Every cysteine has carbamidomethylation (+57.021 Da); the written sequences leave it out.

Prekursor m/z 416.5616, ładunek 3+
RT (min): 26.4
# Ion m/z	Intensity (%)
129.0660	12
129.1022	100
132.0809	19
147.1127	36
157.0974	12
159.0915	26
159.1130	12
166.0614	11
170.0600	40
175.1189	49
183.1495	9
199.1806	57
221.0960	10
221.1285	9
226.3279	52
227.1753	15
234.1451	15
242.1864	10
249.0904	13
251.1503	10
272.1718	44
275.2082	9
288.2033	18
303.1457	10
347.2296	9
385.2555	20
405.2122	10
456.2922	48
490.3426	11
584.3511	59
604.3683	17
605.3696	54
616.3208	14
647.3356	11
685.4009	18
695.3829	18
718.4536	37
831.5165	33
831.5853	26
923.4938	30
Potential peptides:
1) WVKQETEISK - very likely, 90%
Mods: none
Elemental formula: C56H90N14O18
Calculated mass: 1246.6558 Da
Matched intensity: 18%
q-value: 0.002
Precursor neutral mass: 1246.663 Da
Order not shown by the fragments: W1-E7
Explained peaks: 129.10 (y1-H2O); 147.11 (y1); 159.09 (imm W); 234.15 (y2); 347.23 (y3)

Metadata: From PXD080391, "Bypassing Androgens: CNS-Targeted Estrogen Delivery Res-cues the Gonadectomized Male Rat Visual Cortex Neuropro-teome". Sample origin: Rattus norvegicus. Sample conditions: strain: Brown Norway; material: visual cortex. Proteins were proteolysed with trypsin. These spectra were measured on Orbitrap Exploris 480.